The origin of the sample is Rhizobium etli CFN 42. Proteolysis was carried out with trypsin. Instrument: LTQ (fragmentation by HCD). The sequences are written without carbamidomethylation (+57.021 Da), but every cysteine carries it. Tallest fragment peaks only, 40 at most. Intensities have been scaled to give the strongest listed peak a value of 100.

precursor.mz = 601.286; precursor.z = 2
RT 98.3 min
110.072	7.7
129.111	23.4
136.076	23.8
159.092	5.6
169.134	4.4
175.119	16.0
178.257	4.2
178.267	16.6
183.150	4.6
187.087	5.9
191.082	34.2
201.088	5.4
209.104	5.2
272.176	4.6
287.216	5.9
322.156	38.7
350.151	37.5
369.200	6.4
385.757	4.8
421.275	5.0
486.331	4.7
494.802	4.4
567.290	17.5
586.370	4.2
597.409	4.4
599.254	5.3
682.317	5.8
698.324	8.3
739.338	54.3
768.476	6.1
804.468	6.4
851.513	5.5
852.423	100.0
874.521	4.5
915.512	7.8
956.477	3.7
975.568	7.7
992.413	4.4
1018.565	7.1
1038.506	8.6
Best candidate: YWLGDTYQR, 0.99
Modifications: none; Calculated mass: 1200.5564 Da; Share of listed intensity explained: 58%; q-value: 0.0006; Organism: Rhizobium etli; Order not shown by the fragments: T6-Q8
Peak assignments: 175.119 = y1, 567.290 = y4, 682.317 = y5, 739.338 = y6, 852.423 = y7, 1038.506 = y8, 350.151 = b2, 322.156 = a2, 136.076 = imm. Y, 159.092 = imm. W